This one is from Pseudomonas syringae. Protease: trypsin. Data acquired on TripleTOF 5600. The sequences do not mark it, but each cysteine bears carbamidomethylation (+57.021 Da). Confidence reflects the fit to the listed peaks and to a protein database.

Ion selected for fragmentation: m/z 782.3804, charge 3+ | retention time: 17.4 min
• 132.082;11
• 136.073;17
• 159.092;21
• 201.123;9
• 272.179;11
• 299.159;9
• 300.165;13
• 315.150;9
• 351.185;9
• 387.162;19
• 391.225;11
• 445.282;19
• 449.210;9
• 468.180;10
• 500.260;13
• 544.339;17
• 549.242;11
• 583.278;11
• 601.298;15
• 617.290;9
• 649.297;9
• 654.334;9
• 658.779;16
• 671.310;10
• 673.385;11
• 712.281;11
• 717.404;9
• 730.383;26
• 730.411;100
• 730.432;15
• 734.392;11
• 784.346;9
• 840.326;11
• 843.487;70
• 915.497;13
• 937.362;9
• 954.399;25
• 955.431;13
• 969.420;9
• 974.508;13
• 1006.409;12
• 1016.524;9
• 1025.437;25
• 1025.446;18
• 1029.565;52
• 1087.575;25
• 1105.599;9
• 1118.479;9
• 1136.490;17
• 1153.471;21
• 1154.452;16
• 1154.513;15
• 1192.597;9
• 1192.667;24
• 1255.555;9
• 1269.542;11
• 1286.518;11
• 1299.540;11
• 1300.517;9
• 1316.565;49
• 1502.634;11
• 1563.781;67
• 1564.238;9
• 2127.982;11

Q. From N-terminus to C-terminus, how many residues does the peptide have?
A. Length: 21 residues.

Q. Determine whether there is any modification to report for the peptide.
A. No, none to report.

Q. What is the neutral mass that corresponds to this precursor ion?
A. By the relation M = (m/z − 1.00728) × 3, M is 2344.119 Da.

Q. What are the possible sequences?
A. YPNSSYAGNAQYWLGEVNLAK [near certain, 99%]

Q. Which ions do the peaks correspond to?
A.
- y7, 730.41
- y8, 843.49
- y9, 1029.57
- b12, 1316.57
- b10, 1025.44
- b9, 954.40
- imm W, 159.09
- b11, 1153.47
- y4, 445.28
- imm Y, 136.07
- y5, 544.34
- y6, 673.39
- b19, 2127.98
- internal-AQYW, 549.24
- b6, 712.28
- b12-NH3, 1299.54
- b13, 1502.63
- y2-NH3, 201.12
- b9-NH3, 937.36

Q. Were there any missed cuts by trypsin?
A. No missed cleavages.